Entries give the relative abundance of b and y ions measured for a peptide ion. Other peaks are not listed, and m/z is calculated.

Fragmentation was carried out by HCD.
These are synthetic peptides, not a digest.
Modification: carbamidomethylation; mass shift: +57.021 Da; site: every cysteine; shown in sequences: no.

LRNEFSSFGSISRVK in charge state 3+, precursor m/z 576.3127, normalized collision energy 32
147.113=10 (y1)
246.181=2 (y2)
301.703=7 (y5^2)
330.677=4 (b5^2)
345.219=12 (y6^2)
373.730=18 (y7^2)
374.193=2 (b6^2)
402.282=3 (y3)
417.709=2 (b7^2)
447.264=18 (y8^2)
489.314=40 (y4)
490.780=6 (y9^2)
513.278=15 (b4)
534.296=2 (y10^2)
563.270=1 (b10^2)
602.398=21 (y5)
607.830=1 (y11^2)
660.346=15 (b5)
689.430=31 (y6)
729.373=10 (y13^2)
741.378=8 (b13^2)
746.452=100 (y7)
790.913=3 (b14^2)
807.423=3 (y14^2)
834.410=50 (b7)
893.520=17 (y8)
980.552=9 (y9)
981.479=8 (b8)
1038.500=9 (b9)
1067.584=3 (y10)
1125.532=7 (b10)

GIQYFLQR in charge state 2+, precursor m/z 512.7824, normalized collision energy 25
171.113=35 (b2)
175.119=14 (y1)
282.169=5 (y4^2)
299.171=36 (b3)
303.178=24 (y2)
416.262=29 (y3)
427.730=25 (y6^2)
462.235=6 (b4)
484.272=2 (y7^2)
563.330=48 (y4)
609.303=3 (b5)
722.387=2 (b6)
726.393=100 (y5)
854.452=65 (y6)

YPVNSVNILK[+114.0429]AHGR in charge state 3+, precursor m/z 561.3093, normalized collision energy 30
175.119=10 (y1)
185.103=2 (y3^2)
220.622=5 (y4^2)
232.140=24 (y2)
261.123=64 (b2)
341.691=11 (y5^2)
360.192=10 (b3)
369.199=37 (y3)
440.236=59 (y4)
454.775=8 (y7^2)
474.235=4 (b4)
511.796=17 (y8^2)
660.335=5 (b6)
661.868=100 (y11^2)
682.374=78 (y5)
711.402=69 (y12^2)
725.894=4 (b12^2)
759.929=46 (y13^2)
774.378=23 (b7)
795.458=47 (y6)
887.462=10 (b8)
908.542=10 (y7)
1022.585=25 (y8)
1208.686=4 (y10)

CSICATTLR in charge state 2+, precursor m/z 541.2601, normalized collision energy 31
175.119=7 (y1)
248.070=29 (b2)
288.203=3 (y2)
361.154=9 (b3)
389.251=7 (y3)
417.729=2 (y7^2)
490.298=18 (y4)
521.185=1 (b4)
561.336=39 (y5)
721.366=100 (y6)
834.450=50 (y7)
921.482=18 (y8)

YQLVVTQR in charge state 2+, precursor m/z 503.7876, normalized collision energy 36
175.119=18 (y1)
292.129=56 (b2)
303.178=4 (y2)
404.225=17 (y3)
405.213=10 (b3)
503.294=52 (y4)
602.362=54 (y5)
715.446=100 (y6)
843.505=5 (y7)

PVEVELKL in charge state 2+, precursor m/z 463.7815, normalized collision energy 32
132.102=51 (y1)
197.128=97 (b2)
260.197=94 (y2)
326.171=100 (b3)
373.281=42 (y3)
398.234=6 (b7^2)
425.239=55 (b4)
502.324=21 (y4)
554.282=73 (b5)
601.392=26 (y5)
667.366=21 (b6)
730.435=67 (y6)
829.503=48 (y7)

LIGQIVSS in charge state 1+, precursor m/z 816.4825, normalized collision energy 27
193.082=2 (y2)
227.175=25 (b2)
284.197=3 (b3)
292.150=3 (y3)
405.234=3 (y4)
412.255=100 (b4)
525.340=58 (b5)
590.314=6 (y6)
624.408=37 (b6)
711.440=8 (b7)

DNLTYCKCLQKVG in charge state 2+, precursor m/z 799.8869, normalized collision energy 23
175.108=2 (y2)
230.077=21 (b2)
303.203=18 (y3)
343.161=12 (b3)
431.261=5 (y4)
444.209=14 (b4)
544.345=1 (y5)
578.286=4 (y9^2)
584.760=2 (b9^2)
628.810=11 (y10^2)
648.789=4 (b10^2)
685.352=11 (y11^2)
712.837=10 (b11^2)
742.373=17 (y12^2)
762.371=100 (b12^2)
767.303=2 (b6)
832.471=4 (y7)
992.502=9 (y8)
1055.428=4 (b8)
1155.565=7 (y9)
1168.513=10 (b9)
1256.613=7 (y10)
1296.571=18 (b10)

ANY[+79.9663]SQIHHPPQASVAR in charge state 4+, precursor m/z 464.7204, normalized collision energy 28
175.119=21 (y1)
186.087=15 (b2)
246.156=30 (y2)
345.224=34 (y3)
364.706=21 (y7^2)
413.233=100 (y8^2)
429.117=12 (b3)
432.257=99 (y4)
451.863=24 (b11^3)
481.762=26 (y9^2)
503.294=91 (y5)
516.208=26 (b8^2)
550.291=16 (y10^2)
557.598=32 (y14^3)
564.735=13 (b9^2)
595.612=43 (y15^3)
606.833=10 (y11^2)
613.261=11 (b10^2)
631.352=13 (y6)
644.208=6 (b5)
677.290=19 (b11^2)
712.809=10 (b12^2)
714.379=16 (y13^2)
728.405=24 (y7)
825.458=67 (y8)
835.894=6 (y14^2)
841.378=4 (b15^2)
894.351=13 (b7)
962.517=5 (y9)
1031.409=14 (b8)